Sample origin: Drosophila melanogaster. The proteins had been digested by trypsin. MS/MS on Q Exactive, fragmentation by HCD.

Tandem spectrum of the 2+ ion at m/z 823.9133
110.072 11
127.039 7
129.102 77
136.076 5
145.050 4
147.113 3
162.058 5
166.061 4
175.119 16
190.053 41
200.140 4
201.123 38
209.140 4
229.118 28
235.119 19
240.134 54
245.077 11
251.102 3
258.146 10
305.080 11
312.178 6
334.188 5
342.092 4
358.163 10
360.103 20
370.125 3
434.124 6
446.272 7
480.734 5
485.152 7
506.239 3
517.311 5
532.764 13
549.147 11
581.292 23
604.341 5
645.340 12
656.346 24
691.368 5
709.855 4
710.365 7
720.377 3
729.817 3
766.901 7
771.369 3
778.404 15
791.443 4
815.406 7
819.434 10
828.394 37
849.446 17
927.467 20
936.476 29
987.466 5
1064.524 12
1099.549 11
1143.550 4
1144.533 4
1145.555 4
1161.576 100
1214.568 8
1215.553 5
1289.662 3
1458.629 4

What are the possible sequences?
DIEKPHVGDSASVHR (0.99)

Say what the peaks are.
* 175.12 = y1
* 312.18 = y2
* 656.35 = y6
* 771.37 = y7
* 828.39 = y8
* 927.47 = y9
* 1064.52 = y10
* 532.76 = y10^2+
* 1161.58 = y11
* 581.29 = y11^2+
* 1289.66 = y12
* 645.34 = y12^2+
* 709.86 = y13^2+
* 229.12 = b2
* 358.16 = b3
* 819.43 = b7
* 201.12 = a2
* 791.44 = a7
* 815.41 = precursor-NH3^2+
* 235.12 = internal PH
* 240.13 = internal EK-H2O
* 258.15 = internal EK
* 334.19 = internal PHV
* 506.24 = internal PHVGD
* 110.07 = immonium H

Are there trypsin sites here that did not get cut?
No missed sites.

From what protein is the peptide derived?
Small ribosomal subunit protein uS10 (RpS20, P55828), residues 7 to 21.